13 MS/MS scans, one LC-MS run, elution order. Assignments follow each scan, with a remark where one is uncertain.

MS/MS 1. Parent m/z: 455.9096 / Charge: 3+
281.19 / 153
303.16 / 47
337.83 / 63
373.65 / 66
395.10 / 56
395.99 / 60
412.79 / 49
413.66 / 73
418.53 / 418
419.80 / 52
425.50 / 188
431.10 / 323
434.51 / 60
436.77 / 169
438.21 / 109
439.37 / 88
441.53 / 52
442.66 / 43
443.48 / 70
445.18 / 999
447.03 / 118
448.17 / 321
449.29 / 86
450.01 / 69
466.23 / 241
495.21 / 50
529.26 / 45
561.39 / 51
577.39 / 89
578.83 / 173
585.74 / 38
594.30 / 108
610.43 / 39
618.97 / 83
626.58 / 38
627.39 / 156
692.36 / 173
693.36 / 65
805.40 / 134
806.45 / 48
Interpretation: [+57.0215]-RPHILDAETEK 50%; RPH[+57.0215]ILDAETEK 20%
Same sequence; the site is what is uncertain.
Interpreted peaks for the leading candidate: y5 at 577.39 | y6 at 692.36 | y7 at 805.40 | b3 at 448.17 | b4 at 561.39 | b4 2+ at 281.19 | b7 2+ at 431.10 | b8 2+ at 495.21 | b10 2+ at 610.43 | b3 M+1 at 449.29 | y6 M+1 at 693.36 | y7 M+1 at 806.45

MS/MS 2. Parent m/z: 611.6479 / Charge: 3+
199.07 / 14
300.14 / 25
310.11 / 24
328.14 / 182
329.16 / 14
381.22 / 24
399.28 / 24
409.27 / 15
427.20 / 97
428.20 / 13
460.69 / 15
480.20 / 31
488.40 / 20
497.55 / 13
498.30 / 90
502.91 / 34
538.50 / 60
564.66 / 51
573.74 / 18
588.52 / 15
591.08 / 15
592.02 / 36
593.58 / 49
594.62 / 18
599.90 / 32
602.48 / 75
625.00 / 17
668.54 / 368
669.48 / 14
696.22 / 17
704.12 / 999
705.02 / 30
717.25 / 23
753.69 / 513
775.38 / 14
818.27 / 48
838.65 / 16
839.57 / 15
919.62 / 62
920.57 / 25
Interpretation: [+26.0157]-DGEVALFRPEENFKR 85%
Bond coverage: 6 of 14
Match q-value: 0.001
Residues the ladder does not order: D1-G2, L6-F7, P9-R15
Interpreted peaks: y7 at 919.62 | y8 2+ at 538.50 | y10 2+ at 668.54 | y11 2+ at 704.12 | y12 2+ at 753.69 | y12 3+ at 502.91 | y13 2+ at 818.27 | b3 at 328.14 | b4 at 427.20 | b5 at 498.30 | b3-H2O at 310.11 | b5-H2O at 480.20 | a3 at 300.14 | a4 at 399.28 | b4 M+1 at 428.20 | y7 M+1 at 920.57

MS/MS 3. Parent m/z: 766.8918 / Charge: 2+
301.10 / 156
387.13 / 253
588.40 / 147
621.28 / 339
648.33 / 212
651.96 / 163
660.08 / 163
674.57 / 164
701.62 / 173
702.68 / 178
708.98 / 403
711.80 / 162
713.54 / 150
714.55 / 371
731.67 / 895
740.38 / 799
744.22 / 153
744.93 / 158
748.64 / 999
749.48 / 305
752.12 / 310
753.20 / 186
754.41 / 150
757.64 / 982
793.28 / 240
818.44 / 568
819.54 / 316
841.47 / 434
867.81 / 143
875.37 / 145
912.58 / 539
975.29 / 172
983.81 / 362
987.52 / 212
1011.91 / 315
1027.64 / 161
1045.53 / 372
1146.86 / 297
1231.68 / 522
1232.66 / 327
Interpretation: [+26.0157]-EAC[+57.0215]YAATPAIQLAK 35%
Interpreted peaks: y7 at 740.38 | y8 at 841.47 | y9 at 912.58 | y10 at 983.81 | y11 at 1146.86 | b3 at 387.13 | b5 at 621.28 | b7 at 793.28 | precursor-H2O 2+ at 757.64

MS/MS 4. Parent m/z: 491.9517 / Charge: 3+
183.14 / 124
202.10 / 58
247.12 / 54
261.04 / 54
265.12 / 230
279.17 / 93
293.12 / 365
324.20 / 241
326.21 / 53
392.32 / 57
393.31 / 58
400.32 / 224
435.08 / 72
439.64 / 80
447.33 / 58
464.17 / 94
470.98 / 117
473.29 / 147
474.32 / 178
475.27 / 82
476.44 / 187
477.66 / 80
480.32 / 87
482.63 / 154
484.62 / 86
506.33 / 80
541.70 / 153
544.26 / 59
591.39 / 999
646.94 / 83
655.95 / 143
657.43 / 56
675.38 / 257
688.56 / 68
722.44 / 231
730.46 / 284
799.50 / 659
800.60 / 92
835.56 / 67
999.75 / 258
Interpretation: VHITSNGK[+8.0142]TK[+8.0142]IPY 40%
Interpreted peaks: y2 at 279.17 | y3 at 392.32 | b10 2+ at 541.70 | b12 2+ at 646.94 | y2-H2O at 261.04

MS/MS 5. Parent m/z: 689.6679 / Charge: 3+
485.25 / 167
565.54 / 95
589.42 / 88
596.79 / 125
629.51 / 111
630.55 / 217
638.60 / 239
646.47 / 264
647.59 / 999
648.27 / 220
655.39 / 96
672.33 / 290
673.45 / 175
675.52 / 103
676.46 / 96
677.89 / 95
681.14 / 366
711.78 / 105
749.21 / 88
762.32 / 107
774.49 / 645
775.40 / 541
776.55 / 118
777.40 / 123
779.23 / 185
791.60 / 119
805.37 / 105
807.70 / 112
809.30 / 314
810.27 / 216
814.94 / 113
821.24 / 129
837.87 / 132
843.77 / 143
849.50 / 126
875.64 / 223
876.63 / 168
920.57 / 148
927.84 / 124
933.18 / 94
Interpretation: [+26.0157]-SFREEVPEEEYTIDIGK 35%
Interpreted peaks: y6 at 646.47 | y7 at 809.30 | y11 2+ at 647.59 | b5 at 675.52 | b6 at 774.49 | b9 2+ at 565.54

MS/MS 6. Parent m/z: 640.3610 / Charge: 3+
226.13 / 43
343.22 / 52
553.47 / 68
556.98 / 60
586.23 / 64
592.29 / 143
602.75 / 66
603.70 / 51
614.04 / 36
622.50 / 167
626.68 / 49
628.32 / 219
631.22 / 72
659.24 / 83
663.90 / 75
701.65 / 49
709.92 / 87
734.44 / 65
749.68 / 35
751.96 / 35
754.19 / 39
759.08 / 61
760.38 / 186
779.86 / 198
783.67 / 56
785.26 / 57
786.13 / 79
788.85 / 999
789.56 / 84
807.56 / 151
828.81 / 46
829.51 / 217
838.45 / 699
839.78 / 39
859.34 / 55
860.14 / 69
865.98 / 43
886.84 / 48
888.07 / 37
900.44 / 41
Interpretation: GSVVGTTLVAETVK[+8.0142]DLEGK[+8.0142] 90%
Bond coverage: 6 of 18
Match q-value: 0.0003
Residues the ladder does not order: G1-V3, V9-K19
Interpreted peaks: y11 2+ at 602.75 | y12 2+ at 659.24 | y13 2+ at 709.92 | y14 2+ at 760.38 | y15 2+ at 788.85 | y16 2+ at 838.45 | b4 at 343.22 | y15-H2O 2+ at 779.86 | y16-H2O 2+ at 829.51 | b3-H2O at 226.13

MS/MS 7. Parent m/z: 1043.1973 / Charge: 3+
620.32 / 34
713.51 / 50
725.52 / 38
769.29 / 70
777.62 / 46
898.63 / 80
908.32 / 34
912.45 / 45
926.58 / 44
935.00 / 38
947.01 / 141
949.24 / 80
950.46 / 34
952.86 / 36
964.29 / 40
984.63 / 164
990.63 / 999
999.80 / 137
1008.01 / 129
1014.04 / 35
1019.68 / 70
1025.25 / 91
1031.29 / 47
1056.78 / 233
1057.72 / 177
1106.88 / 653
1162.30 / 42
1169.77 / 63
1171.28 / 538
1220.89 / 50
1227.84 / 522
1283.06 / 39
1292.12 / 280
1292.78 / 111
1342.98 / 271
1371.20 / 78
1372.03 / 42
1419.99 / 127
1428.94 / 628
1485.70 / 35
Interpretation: ASLN[+0.9840]GTELEVDTTEIQNAALPNNKVESLR 90%
Bond coverage: 14 of 28
Residues the ladder does not order: S2-L3, V10-D11, E14-I15, Q16-A19, P21-R29
Interpreted peaks: y9 at 1056.78 | y10 at 1169.77 | y14 2+ at 777.62 | y16 2+ at 898.63 | y17 2+ at 949.24 | y18 2+ at 999.80 | y20 2+ at 1106.88 | y21 2+ at 1171.28 | y22 2+ at 1227.84 | y23 2+ at 1292.12 | y24 2+ at 1342.98 | y25 2+ at 1371.20 | y26 2+ at 1428.94 | y28 3+ at 1019.68 | y26-H2O 3+ at 947.01 | y27-H2O 3+ at 984.63 | y27 3+ or y18-H2O 2+ at 990.63 | y9 M+1 at 1057.72

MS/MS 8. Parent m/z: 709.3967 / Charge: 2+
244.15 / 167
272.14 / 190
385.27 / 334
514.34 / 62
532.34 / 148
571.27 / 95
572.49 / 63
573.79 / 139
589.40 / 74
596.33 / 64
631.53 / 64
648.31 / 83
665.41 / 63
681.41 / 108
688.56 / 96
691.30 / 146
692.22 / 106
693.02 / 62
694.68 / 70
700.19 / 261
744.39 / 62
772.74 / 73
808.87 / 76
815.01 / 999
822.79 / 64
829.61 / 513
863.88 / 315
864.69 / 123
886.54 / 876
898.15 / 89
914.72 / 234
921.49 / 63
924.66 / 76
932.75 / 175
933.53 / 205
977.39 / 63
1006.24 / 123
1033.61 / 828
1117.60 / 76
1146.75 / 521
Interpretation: [+57.0215]-TLLFGPFANVGPK 30%
Interpreted peaks: y8 at 829.61 | y9 at 886.54 | y10 at 1033.61 | y11 at 1146.75 | y11 2+ at 573.79 | b2 at 272.14 | b3 at 385.27 | b4 at 532.34 | b5 at 589.40 | b10 at 1117.60 | b5-H2O at 571.27 | y2 or a2 at 244.15 | precursor-H2O 2+ at 700.19

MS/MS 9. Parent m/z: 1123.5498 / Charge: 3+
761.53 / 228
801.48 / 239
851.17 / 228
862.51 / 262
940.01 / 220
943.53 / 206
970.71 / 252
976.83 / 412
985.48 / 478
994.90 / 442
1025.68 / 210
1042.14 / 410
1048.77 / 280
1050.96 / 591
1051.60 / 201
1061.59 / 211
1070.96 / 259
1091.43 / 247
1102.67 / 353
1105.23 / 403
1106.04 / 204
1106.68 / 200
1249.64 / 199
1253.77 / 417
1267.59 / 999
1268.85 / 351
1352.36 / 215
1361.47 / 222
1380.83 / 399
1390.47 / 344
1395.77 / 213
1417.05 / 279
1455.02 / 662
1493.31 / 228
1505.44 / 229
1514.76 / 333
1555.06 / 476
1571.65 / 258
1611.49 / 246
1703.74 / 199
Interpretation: INNPTHQLFQFSASDTSVIFEETDGETVLK isolated at M+1 85%
Bond coverage: 11 of 29
Residues the ladder does not order: I1-T5, H6-D15, T16-V18, F20-E22, D24-G25
Interpreted peaks: y7 at 761.53 | y8 at 862.51 | y11 at 1267.59 | y12 at 1380.83 | y25 3+ at 943.53 | b15 2+ at 851.17 | b18 2+ at 994.90 | b19 2+ at 1050.96 | b22 2+ at 1253.77 | b25 2+ at 1390.47 | b26 2+ at 1455.02 | b27 2+ at 1505.44 | b28 2+ at 1555.06 | b29 2+ at 1611.49 | y11-H2O at 1249.64 | b18-H2O 2+ at 985.48

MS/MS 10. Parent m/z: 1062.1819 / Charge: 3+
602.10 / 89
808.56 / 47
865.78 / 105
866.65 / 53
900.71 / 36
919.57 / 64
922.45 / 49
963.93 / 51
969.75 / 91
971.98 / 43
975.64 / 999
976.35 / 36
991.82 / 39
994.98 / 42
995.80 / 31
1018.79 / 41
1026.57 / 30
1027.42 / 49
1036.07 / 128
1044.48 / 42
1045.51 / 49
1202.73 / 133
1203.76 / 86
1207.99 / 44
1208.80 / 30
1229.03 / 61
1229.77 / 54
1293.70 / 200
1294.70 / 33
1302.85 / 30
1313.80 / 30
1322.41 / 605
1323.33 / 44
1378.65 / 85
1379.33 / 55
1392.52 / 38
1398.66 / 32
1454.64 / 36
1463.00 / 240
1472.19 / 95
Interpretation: EMPALGEEEQQVIN[+0.9840]GEQVPELMTHLFSK 85%
Bond coverage: 12 of 27
Residues the ladder does not order: E1-M2, P3-A4, E8-Q10, G15-V18, P19-E20, L21-K28
Interpreted peaks: y8 at 976.35 | y10 at 1202.73 | y10 2+ at 602.10 | y14 2+ at 808.56 | y15 2+ at 865.78 | y16 2+ at 922.45 | y17 2+ at 971.98 | y18 2+ at 1036.07 | y21 2+ at 1229.03 | y22 2+ at 1293.70 | y23 2+ at 1322.41 | y24 2+ at 1378.65 | y26 2+ at 1463.00 | y26 3+ at 975.64 | b13 at 1454.64 | y26-H2O 3+ at 969.75 | y10 M+1 at 1203.76

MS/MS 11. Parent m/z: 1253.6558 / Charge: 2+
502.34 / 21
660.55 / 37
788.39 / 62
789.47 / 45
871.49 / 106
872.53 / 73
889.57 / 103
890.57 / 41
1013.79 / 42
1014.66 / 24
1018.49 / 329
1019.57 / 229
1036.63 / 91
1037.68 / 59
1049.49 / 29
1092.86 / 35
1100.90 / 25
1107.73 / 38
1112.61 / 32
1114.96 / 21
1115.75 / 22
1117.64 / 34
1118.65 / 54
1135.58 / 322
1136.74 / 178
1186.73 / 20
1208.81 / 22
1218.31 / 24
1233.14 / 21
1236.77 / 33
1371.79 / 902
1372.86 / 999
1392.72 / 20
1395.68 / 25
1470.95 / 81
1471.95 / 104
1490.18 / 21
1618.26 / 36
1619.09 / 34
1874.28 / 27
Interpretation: [+26.0157]-LYIDEQTFVPC[+57.0215]TPLGIMEILK 30%
Interpreted peaks: y4 at 502.34 | y9 at 1013.79 | y10 at 1114.96 | y12 at 1371.79 | y13 at 1470.95 | b5 at 660.55 | b6 at 788.39 | b7 at 889.57 | b8 at 1036.63 | b9 at 1135.58 | b11 at 1392.72 | b16 at 1874.28 | b7-H2O at 871.49 | b8-H2O at 1018.49 | b9-H2O at 1117.64 | b9-NH3 at 1118.65 | a9 at 1107.73 | b7 M+1 at 890.57 | y9 M+1 at 1014.66 | b8 M+1 at 1037.68 | b9 M+1 at 1136.74

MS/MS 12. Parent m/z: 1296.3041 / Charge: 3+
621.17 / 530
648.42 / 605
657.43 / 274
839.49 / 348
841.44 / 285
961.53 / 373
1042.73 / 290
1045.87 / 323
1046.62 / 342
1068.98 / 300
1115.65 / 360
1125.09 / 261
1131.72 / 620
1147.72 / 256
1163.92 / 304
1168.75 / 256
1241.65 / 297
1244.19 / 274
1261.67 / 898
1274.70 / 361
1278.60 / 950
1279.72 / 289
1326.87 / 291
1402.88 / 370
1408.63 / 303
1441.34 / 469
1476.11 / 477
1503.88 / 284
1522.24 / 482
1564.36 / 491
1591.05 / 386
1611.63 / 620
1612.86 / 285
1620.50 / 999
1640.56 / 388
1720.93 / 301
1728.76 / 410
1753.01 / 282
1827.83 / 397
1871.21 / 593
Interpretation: SIMGVMSLGVGKDAEITIYADGSDESDAIQ[+0.9840]AISDVLSK 45%; SIMGVMSLGVGKDAEITIYADGSDESDAIQAISDVLSK isolated at M+1 10%
The 1 Da shift has two readings: isotope or deamidation.
Interpreted peaks for the leading candidate: y6 at 648.42 | y9 at 961.53 | y20 2+ at 1042.73 | b32 2+ at 1620.50 | b36 2+ at 1827.83 | b37 2+ at 1871.21

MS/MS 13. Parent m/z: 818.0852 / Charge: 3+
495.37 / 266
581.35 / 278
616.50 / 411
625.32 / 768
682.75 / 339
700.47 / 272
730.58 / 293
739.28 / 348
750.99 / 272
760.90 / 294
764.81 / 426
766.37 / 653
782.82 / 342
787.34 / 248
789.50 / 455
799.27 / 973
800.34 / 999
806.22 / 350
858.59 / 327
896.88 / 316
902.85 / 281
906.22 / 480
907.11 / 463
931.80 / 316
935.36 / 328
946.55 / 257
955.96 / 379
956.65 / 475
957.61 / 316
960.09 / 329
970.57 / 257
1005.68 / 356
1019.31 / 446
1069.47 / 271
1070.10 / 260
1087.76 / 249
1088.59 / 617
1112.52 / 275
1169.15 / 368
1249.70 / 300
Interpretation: [+26.0157]-LLEIFFSVIDPLDTGGQYQDR 40%
Interpreted peaks: y4 at 581.35 | y6 at 766.37 | y11 at 1249.70 | y11 2+ at 625.32 | y12 2+ at 682.75 | y13 2+ at 739.28 | y16 2+ at 906.22 | b4 at 495.37 | b6 at 789.50 | b9 at 1088.59 | b13 2+ at 764.81 | y13-H2O 2+ at 730.58 | y17-H2O 2+ at 970.57

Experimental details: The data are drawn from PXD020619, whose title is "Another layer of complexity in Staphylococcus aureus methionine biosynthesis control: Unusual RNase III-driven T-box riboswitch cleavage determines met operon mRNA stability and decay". Sample origin: Staphylococcus aureus subsp. aureus str. Newman. Enzyme used for proteolysis: trypsin. Frag. method: CID. Expect fragment mass errors of up to 0.5 m/z.